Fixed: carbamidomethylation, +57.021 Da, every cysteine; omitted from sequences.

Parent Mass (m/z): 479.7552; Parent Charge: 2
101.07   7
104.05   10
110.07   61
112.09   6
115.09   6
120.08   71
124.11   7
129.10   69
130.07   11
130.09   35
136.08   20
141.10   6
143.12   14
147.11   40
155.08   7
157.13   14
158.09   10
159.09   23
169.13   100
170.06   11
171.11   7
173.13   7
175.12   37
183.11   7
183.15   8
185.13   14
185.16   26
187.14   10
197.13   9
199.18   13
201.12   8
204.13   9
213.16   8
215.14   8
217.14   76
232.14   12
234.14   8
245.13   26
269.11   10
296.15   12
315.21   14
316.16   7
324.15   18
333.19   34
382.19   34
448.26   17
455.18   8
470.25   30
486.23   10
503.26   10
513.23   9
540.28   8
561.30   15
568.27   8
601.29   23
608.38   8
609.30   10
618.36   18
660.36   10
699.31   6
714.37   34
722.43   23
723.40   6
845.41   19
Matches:
  LMIMHWK [confident]
Modifications: none; Elemental formula: C45H71N11O8S2; Calculated mass: 957.4929 Da; Error: +3.1 ppm; Matched intensity: 45%; Bonds covered: 6 of 6; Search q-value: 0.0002; Protein's organism: Homo sapiens; Precursor neutral mass: 957.496 Da
Peak annotations:
101.07   7 <n/a>
104.05   10 <imm. M>
110.07   61 <imm. H>
112.09   6 <n/a>
115.09   6 <n/a>
120.08   71 <n/a>
124.11   7 <n/a>
129.10   69 <y1-H2O>
130.07   11 <n/a>
130.09   35 <y1-NH3>
136.08   20 <n/a>
141.10   6 <n/a>
143.12   14 <n/a>
147.11   40 <y1>
155.08   7 <n/a>
157.13   14 <n/a>
158.09   10 <n/a>
159.09   23 <imm. W>
169.13   100 <n/a>
170.06   11 <n/a>
171.11   7 <n/a>
173.13   7 <n/a>
175.12   37 <n/a>
183.11   7 <n/a>
183.15   8 <n/a>
185.13   14 <n/a>
185.16   26 <n/a>
187.14   10 <n/a>
197.13   9 <n/a>
199.18   13 <n/a>
201.12   8 <n/a>
204.13   9 <n/a>
213.16   8 <n/a>
215.14   8 <n/a>
217.14   76 <a2>
232.14   12 <n/a>
234.14   8 <n/a>
245.13   26 <b2>
269.11   10 <n/a>
296.15   12 <n/a>
315.21   14 <n/a>
316.16   7 <y2-NH3>
324.15   18 <n/a>
333.19   34 <y2>
382.19   34 <internal-IMH>
448.26   17 <n/a>
455.18   8 <internal-MHW>
470.25   30 <y3>
486.23   10 <n/a>
503.26   10 <n/a>
513.23   9 <internal-MIMH>
540.28   8 <n/a>
561.30   15 <n/a>
568.27   8 <internal-IMHW>
601.29   23 <y4>
608.38   8 <n/a>
609.30   10 <n/a>
618.36   18 <n/a>
660.36   10 <n/a>
699.31   6 <n/a>
714.37   34 <y5>
722.43   23 <n/a>
723.40   6 <n/a>
845.41   19 <y6>

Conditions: Organism: Homo sapiens. Sample details: strain: VCaP; material: prostate cancer cell line. Protease for the digest: trypsin. Spectra from Q Exactive Plus, fragmentation method HCD.